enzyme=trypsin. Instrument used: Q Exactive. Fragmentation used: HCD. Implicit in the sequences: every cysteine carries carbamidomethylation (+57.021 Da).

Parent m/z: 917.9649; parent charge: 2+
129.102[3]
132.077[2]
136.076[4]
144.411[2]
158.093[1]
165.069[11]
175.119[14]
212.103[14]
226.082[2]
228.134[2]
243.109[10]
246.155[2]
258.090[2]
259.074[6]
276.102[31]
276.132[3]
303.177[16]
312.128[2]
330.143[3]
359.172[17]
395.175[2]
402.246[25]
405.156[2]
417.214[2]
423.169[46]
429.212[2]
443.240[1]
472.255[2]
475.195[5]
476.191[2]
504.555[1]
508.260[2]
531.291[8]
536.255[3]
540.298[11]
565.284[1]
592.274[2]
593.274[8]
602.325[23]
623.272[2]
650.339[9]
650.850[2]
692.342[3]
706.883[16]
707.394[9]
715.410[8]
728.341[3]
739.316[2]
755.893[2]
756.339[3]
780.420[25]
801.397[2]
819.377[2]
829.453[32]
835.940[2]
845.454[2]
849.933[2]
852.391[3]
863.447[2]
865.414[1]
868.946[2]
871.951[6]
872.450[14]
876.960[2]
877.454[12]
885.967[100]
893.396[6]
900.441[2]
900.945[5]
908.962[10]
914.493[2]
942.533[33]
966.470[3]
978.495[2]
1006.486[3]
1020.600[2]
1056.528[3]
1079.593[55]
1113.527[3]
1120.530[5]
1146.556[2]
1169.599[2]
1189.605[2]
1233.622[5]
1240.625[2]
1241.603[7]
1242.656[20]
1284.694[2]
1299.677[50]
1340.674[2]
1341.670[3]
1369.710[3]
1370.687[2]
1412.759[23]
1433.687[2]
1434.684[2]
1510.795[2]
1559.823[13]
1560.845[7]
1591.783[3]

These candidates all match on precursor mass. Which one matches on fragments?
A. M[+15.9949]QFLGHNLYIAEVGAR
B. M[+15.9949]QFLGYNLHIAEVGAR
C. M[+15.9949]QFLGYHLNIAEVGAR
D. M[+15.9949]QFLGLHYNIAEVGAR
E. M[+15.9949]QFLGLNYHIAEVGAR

C

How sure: very high
Annotated peaks: 175.119 is y_1, 246.155 is y_2, 303.177 is y_3, 402.246 is y_4, 531.291 is y_5, 602.325 is y_6, 715.410 is y_7, 829.453 is y_8, 942.533 is y_9, 1079.593 is y_10, 540.298 is y_10++, 1242.656 is y_11, 1299.677 is y_12, 650.339 is y_12++, 1412.759 is y_13, 706.883 is y_13++, 1559.823 is y_14, 780.420 is y_14++, 276.102 is b_2, 423.169 is b_3, 536.255 is b_4, 593.274 is b_5, 756.339 is b_6, 893.396 is b_7, 1006.486 is b_8, 1120.530 is b_9, 1433.687 is b_12, 158.093 is y_1-NH3, 835.940 is y_15-NH3++, 212.103 is b_2-CH4SO, 258.090 is b_2-H2O, 259.074 is b_2-NH3, 359.172 is b_3-CH4SO, 405.156 is b_3-H2O, 472.255 is b_4-CH4SO, 692.342 is b_6-CH4SO, 739.316 is b_6-NH3, 1056.528 is b_9-CH4SO, 395.175 is a_3, 508.260 is a_4, 728.341 is a_6, 885.967 is parent-CH4SO++, 908.962 is parent-H2O++, 228.134 is int(LN), 276.132 is int(QF), 136.076 is imm. Y, 1434.684 is b_12 13C